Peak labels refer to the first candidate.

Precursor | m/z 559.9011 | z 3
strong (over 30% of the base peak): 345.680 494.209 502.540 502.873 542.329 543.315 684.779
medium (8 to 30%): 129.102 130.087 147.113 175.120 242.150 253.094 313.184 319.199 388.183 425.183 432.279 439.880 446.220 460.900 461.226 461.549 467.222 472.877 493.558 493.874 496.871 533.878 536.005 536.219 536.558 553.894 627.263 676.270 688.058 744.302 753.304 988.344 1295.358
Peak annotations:
129.102  y_1-H2O
130.087  y_1-NH3
147.113  y_1
345.680  y_6^2
425.183  b_4
502.540  y_14^3
502.873  y_14^3 M+1
536.219  y_15^3
536.558  y_15^3 M+1
553.894  parent-H2O^3
627.263  y_12^2
676.270  y_13-NH3^2
684.779  y_13^2
744.302  y_14-H2O^2
753.304  y_14^2
988.344  b_10
Shortlist:
1. ATHDGSSC[Carbamidomethyl]GDDRNSAK: good
PTMs: carbamidomethylation on C8
Chemical formula: C62H100N24O29S
Calculated mass: 1676.6809 Da
Precursor error: +0.4 ppm
Cleavages seen: 6 of 15
Protein: Lysosome-associated membrane glycoprotein 2 (Lamp2, P17047)
Species: Mus musculus
Precursor neutral mass: 1676.681 Da

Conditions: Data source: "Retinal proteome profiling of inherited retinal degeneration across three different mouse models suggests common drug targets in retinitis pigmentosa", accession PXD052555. The sample originates from Mus musculus. Retinal proteomes of inherited retinal degeneration mouse models were compared with age- and sex-matched wild-type mice to find shared disease pathways and possible drug targets in retinitis pigmentosa. This set holds the rd10 cohort reared in darkness to postnatal day 28, then moved to cyclic light and sampled at postnatal day 38, with 6 rd10 and 6 wild-type retinas analysed by data-dependent acquisition. Recorded for this sample: material: retina; genotype: Pde6b rd10 homozygous; health: retinitis pigmentosa model; time: postnatal day 38; setting: dark rearing to postnatal day 28, then cyclic light rearing for 9 days; sex: male. The peptides come from proteins digested with trypsin. Peptides were fragmented with HCD and the spectra were recorded on Q Exactive.